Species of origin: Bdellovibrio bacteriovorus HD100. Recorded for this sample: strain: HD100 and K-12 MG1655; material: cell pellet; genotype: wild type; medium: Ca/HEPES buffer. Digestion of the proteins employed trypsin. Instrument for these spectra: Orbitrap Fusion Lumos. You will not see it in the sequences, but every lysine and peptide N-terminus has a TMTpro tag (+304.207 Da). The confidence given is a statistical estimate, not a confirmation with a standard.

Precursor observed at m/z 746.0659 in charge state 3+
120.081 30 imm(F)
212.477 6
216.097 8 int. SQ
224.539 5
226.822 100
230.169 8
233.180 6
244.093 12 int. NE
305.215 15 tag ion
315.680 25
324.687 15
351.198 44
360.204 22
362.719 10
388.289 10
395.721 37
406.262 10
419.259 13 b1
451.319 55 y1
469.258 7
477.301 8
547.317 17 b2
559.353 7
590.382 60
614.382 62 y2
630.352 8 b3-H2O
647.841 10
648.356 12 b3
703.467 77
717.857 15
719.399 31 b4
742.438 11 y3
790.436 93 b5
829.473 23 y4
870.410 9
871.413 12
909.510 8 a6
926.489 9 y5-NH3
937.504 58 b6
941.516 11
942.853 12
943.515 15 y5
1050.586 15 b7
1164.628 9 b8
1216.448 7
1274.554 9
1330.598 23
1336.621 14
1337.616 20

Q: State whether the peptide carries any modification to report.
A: No, there is none to report.

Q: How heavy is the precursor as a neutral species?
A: 2235.176 Da, i.e. (m/z − 1.00728) × 3.

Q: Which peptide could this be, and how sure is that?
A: NQTAAFINENSQYK
Probability correct: 99%
Next best: none close